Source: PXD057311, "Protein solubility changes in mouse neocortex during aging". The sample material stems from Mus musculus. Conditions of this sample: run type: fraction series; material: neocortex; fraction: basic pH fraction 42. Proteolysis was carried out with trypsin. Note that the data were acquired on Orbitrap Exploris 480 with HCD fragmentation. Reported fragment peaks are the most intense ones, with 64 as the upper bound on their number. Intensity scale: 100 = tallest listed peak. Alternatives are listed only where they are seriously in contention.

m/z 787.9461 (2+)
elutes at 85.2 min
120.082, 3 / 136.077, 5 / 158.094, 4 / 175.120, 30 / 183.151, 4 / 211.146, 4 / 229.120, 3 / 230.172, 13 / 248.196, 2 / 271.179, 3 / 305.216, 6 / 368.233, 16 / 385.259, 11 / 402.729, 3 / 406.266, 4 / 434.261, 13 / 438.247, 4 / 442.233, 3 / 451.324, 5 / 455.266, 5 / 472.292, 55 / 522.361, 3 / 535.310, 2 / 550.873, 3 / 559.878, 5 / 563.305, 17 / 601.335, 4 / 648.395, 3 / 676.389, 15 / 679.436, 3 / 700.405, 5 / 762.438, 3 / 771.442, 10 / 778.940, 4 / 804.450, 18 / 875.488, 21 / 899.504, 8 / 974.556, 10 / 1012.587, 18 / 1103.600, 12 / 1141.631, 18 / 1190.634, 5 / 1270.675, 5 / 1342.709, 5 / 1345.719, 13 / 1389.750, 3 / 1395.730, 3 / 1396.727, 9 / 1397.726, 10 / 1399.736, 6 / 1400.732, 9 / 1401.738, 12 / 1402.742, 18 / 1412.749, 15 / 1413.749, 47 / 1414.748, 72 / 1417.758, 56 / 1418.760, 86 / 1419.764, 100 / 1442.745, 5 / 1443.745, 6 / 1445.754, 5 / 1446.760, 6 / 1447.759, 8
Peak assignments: 472.292 is y(4); 175.120 is y(1); 875.488 is b(5); 804.450 is b(4); 1012.587 is y(9); 1141.631 is y(10); 563.305 is b(2); 368.233 is y(3)-NH3; 676.389 is b(3); 434.261 is b(1); 1103.600 is b(7); 385.259 is y(3); 974.556 is b(6); 771.442 is y(7); 899.504 is y(8); 305.216 is cleaved tag; 700.405 is y(6); 455.266 is y(4)-NH3; 1190.634 is b(8); 778.940 is p-H2O++; 601.335 is y(5); 406.266 is a(1); 158.094 is y(1)-NH3; 648.395 is a(3); 271.179 is y(2)-NH3; 442.233 is internal ELQA; 535.310 is a(2)
Assignment: [+304.2071]-EELQAVESPLR (99%)
PTMs: a TMTpro tag on the N-terminus
Calculated monoisotopic mass: 1573.8636 Da
Matched intensity: 36%
Organism: Mus musculus
Precursor neutral mass: 1573.878 Da
Residues the ladder does not order: P9-L10